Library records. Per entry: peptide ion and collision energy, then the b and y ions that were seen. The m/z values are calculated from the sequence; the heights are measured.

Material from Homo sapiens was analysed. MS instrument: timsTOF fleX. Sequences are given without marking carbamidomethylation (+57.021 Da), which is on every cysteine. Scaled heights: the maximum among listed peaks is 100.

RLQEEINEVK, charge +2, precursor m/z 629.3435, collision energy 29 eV
398.251 73 b3
527.294 61 b4
602.351 45 y5
656.336 56 b5
769.420 100 b6
883.463 73 b7
1012.506 62 b8
1111.574 30 b9

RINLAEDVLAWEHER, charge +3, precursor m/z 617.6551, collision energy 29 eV
406.717 100 b7^2
414.193 8 y6^2
441.220 64 y3
456.251 41 b8^2
470.735 62 y7^2
520.270 68 y8^2
548.311 68 b10^2
568.357 24 b5
570.263 87 y4
641.351 53 b11^2
697.399 86 b6
756.342 43 y5
812.426 73 b7
827.379 51 y6
911.495 45 b8
940.464 44 y7
1024.579 10 b9
1039.532 53 y8
1095.616 23 b10
1154.559 22 y9

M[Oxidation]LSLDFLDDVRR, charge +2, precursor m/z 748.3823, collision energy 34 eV
261.127 50 b2
348.159 25 b3
430.288 47 y3
545.315 16 y4
660.342 56 y5
723.338 100 b6
920.495 48 y7
1035.522 36 y8
1066.476 20 b9
1235.638 37 y10

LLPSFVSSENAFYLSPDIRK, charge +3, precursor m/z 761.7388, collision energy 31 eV
358.208 22 y6^2
414.751 34 y7^2
416.298 29 y3
496.282 30 y8^2
531.325 20 y4
558.329 20 b5
605.335 28 y10^2
628.378 35 y5
657.397 23 b6
662.356 11 y11^2
715.410 46 y6
744.429 8 b7
770.394 18 y13^2
813.910 9 y14^2
828.494 26 y7
831.461 16 b8
863.444 31 y15^2
936.978 15 y16^2
980.494 8 y17^2
991.557 27 y8
1029.021 100 y18^2
1085.563 23 y19^2
1138.625 18 y9
1145.584 3 b11
1292.652 16 b12
1323.706 7 y11

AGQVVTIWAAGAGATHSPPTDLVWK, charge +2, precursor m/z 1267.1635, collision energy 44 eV
257.124 100 b3
955.525 42 y8
1042.557 33 y9
1054.568 57 b11
1280.663 40 y11
1354.711 20 b15
1408.722 60 y13
1479.759 13 y14
1678.855 27 y17

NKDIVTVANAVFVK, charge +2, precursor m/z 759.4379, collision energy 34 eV
471.256 67 b4
570.325 29 b5
671.372 70 b6
677.398 78 y6
748.435 87 y7
770.441 14 b7
847.504 100 y8
948.551 13 y9
1047.620 58 y10
1125.626 75 b11

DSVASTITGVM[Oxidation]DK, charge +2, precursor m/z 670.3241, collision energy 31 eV
302.135 43 b3
373.172 20 b4
409.175 90 y3
460.204 51 b5
508.244 48 y4
561.251 40 b6
565.265 11 y5
666.313 76 y6
775.383 24 b8
779.397 41 y7
880.444 53 y8
931.473 25 b10
967.477 51 y9
1038.514 100 y10
1078.509 43 b11
1137.582 43 y11

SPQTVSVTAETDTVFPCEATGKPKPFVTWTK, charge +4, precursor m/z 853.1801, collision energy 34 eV
434.240 57 y3
513.267 39 b5
552.316 70 y9^2
600.299 48 b6
795.438 53 y14^2
800.415 35 b8
871.452 59 b9
875.453 53 y15^2
923.980 100 y16^2
997.514 82 y17^2
1000.495 62 b10
1047.048 55 y18^2
1097.572 67 y19^2
1101.542 49 b11
1155.085 45 y20^2
1202.570 32 b23^2
1216.569 59 b12
1563.754 60 b15

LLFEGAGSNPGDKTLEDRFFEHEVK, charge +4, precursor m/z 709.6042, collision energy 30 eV
227.175 100 b2
374.244 41 b3
503.286 76 b4
603.799 81 y9^2
631.345 66 b6
775.398 81 b8
973.984 63 y16^2
1074.521 67 y18^2
1158.543 74 b12
1167.062 43 y21^2

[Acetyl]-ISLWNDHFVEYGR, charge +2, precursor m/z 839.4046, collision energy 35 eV
623.315 80 y5
1022.469 52 y8
1136.512 52 y9
1322.591 100 y10
1435.675 35 y11
1446.669 57 b11

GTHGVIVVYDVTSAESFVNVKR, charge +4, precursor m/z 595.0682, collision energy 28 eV
303.214 68 y2
353.157 31 b4
452.225 37 b5
525.291 100 y9^2
565.309 52 b6
615.394 64 y5
619.330 76 y11^2
664.378 26 b7
668.865 32 y12^2
726.378 69 y13^2
763.446 71 b8
807.910 89 y14^2
849.494 61 y7
857.444 80 y15^2
926.509 46 b9
978.537 38 y8
1041.536 36 b10
1136.606 24 y10
1237.654 13 y11